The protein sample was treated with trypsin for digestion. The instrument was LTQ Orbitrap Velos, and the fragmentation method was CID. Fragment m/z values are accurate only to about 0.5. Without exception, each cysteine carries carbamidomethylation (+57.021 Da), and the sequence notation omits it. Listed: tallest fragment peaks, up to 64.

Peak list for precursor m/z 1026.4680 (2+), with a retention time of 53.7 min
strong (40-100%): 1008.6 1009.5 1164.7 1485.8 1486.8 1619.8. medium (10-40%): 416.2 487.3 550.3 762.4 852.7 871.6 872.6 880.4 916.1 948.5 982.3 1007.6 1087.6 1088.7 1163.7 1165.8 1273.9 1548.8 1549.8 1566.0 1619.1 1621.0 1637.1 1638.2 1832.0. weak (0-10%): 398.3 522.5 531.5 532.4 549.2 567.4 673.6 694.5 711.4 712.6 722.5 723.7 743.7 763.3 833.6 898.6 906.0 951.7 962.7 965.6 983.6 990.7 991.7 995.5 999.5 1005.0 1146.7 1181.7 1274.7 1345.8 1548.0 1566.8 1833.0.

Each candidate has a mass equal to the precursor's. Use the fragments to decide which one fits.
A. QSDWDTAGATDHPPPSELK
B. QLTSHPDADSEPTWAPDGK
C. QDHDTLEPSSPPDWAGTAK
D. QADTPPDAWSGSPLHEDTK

Answer: B
Matching b and y ions: 1 for A, 16 for B, 1 for C and 5 for D.

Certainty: confident, 99%
Ion assignments: 398.3 y4-H2O, 416.2 y4, 487.3 y5, 549.2 b5-H2O, 550.3 b5-NH3, 567.4 b5, 673.6 y6, 743.7 y14²⁺, 762.4 b7-NH3, 763.3 b7-NH3 iso1, 833.6 b8-NH3, 871.6 y8, 872.6 y8 iso1, 906.0 y17²⁺, 948.5 b9-NH3, 962.7 y18²⁺, 965.6 b9, 983.6 y9-NH3, 1087.6 y10, 1088.7 y10 iso1, 1163.7 b11-H2O, 1164.7 b11-NH3, 1165.8 b11-NH3 iso1, 1181.7 b11, 1273.9 y12, 1274.7 y12 iso1, 1485.8 y14, 1486.8 y14 iso1, 1548.8 b14-NH3, 1549.8 b14-NH3 iso1, 1566.0 b14, 1566.8 b14 iso1, 1619.8 b15-NH3, 1621.0 b15-NH3 iso1, 1637.1 b15, 1638.2 b15 iso1, 1832.0 b17-NH3, 1833.0 b17-NH3 iso1